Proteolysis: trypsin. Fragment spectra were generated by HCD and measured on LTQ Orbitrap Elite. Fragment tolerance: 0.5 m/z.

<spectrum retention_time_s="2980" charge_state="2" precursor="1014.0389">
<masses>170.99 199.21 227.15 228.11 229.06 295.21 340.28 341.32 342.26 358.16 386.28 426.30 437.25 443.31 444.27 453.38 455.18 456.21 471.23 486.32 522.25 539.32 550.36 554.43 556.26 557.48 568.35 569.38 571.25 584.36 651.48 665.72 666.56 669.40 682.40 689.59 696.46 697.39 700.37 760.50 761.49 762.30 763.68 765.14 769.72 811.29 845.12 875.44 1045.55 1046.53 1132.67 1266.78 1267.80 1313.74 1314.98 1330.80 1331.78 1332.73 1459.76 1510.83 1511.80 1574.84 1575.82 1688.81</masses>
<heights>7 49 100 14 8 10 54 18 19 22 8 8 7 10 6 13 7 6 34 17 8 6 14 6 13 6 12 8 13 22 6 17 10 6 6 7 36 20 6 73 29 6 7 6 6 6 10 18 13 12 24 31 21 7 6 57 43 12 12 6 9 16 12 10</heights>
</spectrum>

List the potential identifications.
LIILDEPTSGLDPLM[Oxidation]QQK (confident)

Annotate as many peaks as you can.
{"y4": 550.36, "y6": 760.50, "y7": 875.44, "y9": 1045.55, "y10": 1132.67, "y12": 1330.80, "y13": 1459.76, "y14": 1574.84, "b2": 227.15, "b3": 340.28, "b4": 453.38, "b5": 568.35, "b12": 1267.80, "y3-NH3": 386.28, "y12-NH3": 1313.74, "a2": 199.21, "a6": 669.40, "y6 isotope": 761.49, "y12 isotope": 1331.78, "y14 isotope": 1575.82}

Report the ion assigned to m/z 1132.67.
The peak at m/z 1132.67 is y10: the last 10 residues (SGLDPLMQQK), charge 1+.

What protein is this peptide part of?
ABC transporter related (Ccel_2159, B8I468, Ruminiclostridium cellulolyticum), residues 149 to 166.